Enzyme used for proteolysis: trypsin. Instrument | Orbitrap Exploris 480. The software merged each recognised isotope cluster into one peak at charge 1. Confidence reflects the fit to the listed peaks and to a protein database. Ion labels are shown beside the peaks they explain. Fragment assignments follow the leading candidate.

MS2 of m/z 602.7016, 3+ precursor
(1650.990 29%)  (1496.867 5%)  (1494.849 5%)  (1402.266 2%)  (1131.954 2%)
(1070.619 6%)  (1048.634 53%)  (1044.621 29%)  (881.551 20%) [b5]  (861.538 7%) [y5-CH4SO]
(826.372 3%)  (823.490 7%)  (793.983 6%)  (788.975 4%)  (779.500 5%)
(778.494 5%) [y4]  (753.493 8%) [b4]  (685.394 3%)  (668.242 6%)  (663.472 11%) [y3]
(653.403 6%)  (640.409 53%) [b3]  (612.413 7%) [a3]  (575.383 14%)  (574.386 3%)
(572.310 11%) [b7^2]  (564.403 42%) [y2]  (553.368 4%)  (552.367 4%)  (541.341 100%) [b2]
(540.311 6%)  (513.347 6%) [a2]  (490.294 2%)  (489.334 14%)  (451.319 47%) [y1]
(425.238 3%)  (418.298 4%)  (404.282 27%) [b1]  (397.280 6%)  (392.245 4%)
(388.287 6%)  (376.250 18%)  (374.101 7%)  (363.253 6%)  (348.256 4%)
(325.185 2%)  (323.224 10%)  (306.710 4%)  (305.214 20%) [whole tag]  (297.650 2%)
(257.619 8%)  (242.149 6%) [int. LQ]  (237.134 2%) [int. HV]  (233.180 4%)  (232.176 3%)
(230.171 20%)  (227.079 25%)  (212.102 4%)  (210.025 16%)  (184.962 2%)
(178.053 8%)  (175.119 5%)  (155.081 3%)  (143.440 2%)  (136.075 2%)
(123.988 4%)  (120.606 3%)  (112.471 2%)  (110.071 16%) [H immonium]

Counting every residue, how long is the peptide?
Length: 10 residues.

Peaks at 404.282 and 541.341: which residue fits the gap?
The gap amounts to 137.059; the matching residue is histidine (H) at residue mass 137.059.

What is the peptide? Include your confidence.
(+304.21)-VHVLQM(+15.99)DVLK(+304.21)
ID confidence: 0.90

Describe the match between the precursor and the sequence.
m/z calculated: 602.6983. Resulting error: +5.5 ppm.

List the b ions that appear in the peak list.
b1, b2, b3, b4, b5 and b7.

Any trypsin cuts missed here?
Zero missed sites.